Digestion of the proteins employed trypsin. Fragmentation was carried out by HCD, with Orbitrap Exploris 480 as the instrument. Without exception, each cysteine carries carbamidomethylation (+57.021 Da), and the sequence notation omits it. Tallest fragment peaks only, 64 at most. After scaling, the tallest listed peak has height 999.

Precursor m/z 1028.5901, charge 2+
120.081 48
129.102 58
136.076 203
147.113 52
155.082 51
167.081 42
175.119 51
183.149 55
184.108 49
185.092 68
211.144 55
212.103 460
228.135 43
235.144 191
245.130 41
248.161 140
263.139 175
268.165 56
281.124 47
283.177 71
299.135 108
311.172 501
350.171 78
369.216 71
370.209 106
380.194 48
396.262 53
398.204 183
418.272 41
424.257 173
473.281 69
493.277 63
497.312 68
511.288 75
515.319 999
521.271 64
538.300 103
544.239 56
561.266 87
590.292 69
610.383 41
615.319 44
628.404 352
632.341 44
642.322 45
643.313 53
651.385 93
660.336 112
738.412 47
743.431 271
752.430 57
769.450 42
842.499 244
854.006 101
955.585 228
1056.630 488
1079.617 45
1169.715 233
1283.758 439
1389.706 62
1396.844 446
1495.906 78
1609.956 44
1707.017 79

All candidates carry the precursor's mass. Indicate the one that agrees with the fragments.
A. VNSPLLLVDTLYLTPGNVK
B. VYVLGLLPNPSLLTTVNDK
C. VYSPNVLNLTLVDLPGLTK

Pick C, VYSPNVLNLTLVDLPGLTK. Compare the matched b and y ions: 3 for A, 2 for B and 19 for C.

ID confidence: almost certain
Annotated peaks:
129.10 → y1-H2O
136.08 → imm(Y)
147.11 → y1
155.08 → internal PG
167.08 → internal SP-H2O
183.15 → internal LP-CO
184.11 → internal PN-CO
185.09 → internal SP
211.14 → internal LP
212.10 → internal PN
228.14 → internal LN
235.14 → a2
245.13 → b2-H2O
248.16 → y2
263.14 → b2
268.17 → internal LPG
281.12 → internal SPN-H2O
299.14 → internal SPN
311.17 → internal PNV
350.17 → b3
369.22 → internal PGLT
398.20 → internal SPNV
424.26 → internal PNVL
497.31 → y5-H2O
515.32 → y5
538.30 → internal PNVLN
544.24 → b5-NH3
561.27 → b5
628.40 → y6
632.34 → a6
642.32 → b6-H2O
643.31 → b6-NH3
651.39 → internal PNVLNL
660.34 → b6
743.43 → y7
842.50 → y8
854.01 → y16++
955.59 → y9
1056.63 → y10
1169.72 → y11
1283.76 → y12
1396.84 → y13
1495.91 → y14
1609.96 → y15
1707.02 → y16